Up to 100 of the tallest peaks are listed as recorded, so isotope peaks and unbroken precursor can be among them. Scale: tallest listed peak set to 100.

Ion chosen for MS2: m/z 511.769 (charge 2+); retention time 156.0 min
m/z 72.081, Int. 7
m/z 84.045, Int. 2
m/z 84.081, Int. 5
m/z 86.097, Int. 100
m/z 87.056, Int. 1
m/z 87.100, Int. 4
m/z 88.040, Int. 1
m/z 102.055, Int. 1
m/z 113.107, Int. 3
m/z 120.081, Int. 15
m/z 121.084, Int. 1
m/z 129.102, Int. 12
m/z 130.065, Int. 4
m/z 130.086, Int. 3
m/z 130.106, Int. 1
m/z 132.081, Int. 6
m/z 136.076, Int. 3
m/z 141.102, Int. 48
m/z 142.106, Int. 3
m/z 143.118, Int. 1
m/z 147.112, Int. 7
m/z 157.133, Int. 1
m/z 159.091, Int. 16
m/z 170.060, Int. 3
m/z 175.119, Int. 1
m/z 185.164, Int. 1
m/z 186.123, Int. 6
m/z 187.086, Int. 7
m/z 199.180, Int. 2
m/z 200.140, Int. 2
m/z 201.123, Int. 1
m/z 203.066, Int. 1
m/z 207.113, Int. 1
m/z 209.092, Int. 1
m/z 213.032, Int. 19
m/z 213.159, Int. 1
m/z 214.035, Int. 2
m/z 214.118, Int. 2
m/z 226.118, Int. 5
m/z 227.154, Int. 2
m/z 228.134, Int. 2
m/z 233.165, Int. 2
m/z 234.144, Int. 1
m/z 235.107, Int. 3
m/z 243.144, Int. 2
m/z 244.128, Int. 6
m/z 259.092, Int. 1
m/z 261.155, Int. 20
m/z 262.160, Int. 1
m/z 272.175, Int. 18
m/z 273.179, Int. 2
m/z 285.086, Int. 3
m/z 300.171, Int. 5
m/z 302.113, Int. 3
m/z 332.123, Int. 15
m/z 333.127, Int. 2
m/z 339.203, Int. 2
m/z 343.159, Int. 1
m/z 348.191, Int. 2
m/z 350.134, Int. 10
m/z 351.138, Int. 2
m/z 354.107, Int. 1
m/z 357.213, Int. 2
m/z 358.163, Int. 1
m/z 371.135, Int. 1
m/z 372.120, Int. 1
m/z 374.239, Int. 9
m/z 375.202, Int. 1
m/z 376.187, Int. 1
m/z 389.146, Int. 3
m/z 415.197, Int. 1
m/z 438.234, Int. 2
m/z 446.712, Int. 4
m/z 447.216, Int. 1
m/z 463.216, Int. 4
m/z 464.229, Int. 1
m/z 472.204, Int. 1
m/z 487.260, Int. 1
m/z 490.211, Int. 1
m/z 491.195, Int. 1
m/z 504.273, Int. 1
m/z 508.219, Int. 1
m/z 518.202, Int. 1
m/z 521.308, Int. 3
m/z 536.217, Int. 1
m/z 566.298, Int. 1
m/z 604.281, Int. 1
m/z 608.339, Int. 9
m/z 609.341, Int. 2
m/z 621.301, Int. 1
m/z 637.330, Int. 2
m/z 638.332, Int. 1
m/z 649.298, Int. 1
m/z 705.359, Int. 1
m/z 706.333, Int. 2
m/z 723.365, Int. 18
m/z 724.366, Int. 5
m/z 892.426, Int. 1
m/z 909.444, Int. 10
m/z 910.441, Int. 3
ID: IWDSFLNK, high, 99%
Theoretical neutral mass: 1021.5233 Da
Backbone bonds with an ion: 7 of 7
Protein match: Enolase-phosphatase E1 (si:ch211-137a8.4, X1WH50)
Residues: 76-83
Species: Danio rerio
Neutral mass: 1021.523 Da
Annotation: 84.081 is Imm-K-NH3 | 86.097 is Imm-L/I | 87.056 is Imm-N | 87.100 is Imm-L/I 13C | 88.040 is Imm-D | 120.081 is Imm-F | 121.084 is Imm-F 13C | 129.102 is y1-H2O | 130.086 is y1-NH3 | 130.106 is y1-H2O 13C | 147.112 is y1 | 159.091 is Imm-W | 200.140 is internal LN-CO | 203.066 is internal DS | 207.113 is internal SF-CO | 228.134 is internal LN | 235.107 is internal SF | 243.144 is y2-H2O | 244.128 is y2-NH3 | 261.155 is y2 | 262.160 is y2 13C | 272.175 is a2 | 273.179 is a2 13C | 300.171 is b2 | 302.113 is internal WD | 332.123 is internal DSF-H2O | 333.127 is internal DSF-H2O 13C | 348.191 is internal SFL | 350.134 is internal DSF | 351.138 is internal DSF 13C | 357.213 is y3-NH3 | 371.135 is internal WDS-H2O | 374.239 is y3 | 375.202 is internal FLN | 389.146 is internal WDS | 415.197 is b3 | 446.712 is y7-NH3(2+) | 447.216 is y7-NH3(2+) 13C | 463.216 is internal DSFL | 521.308 is y4 | 608.339 is y5 | 609.341 is y5 13C | 621.301 is a5 | 649.298 is b5 | 705.359 is y6-H2O | 706.333 is y6-NH3 | 723.365 is y6 | 724.366 is y6 13C | 892.426 is y7-NH3 | 909.444 is y7 | 910.441 is y7 13C

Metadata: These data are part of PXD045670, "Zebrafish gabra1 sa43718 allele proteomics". The sample material stems from Danio rerio. Experimental condition: material: whole brain homogenate. The sample was digested using trypsin. Spectra were acquired on Q Exactive.